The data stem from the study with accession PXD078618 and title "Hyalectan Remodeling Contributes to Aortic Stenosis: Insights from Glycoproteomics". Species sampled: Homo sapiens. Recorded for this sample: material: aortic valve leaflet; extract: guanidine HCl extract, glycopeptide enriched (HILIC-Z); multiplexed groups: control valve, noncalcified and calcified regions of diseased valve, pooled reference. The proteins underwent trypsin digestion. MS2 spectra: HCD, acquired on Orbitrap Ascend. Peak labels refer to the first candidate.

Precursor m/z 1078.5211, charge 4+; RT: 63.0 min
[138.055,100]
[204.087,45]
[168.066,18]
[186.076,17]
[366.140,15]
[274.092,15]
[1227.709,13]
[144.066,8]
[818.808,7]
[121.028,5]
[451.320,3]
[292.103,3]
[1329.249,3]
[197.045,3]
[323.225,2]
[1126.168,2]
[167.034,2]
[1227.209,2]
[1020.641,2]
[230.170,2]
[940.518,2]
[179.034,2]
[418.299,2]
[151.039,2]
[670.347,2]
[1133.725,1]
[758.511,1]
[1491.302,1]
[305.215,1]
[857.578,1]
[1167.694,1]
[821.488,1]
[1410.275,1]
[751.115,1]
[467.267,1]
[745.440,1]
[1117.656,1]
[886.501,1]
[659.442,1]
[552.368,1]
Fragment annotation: none
Plausible peptides: not identified
Neutral mass: 4310.055 Da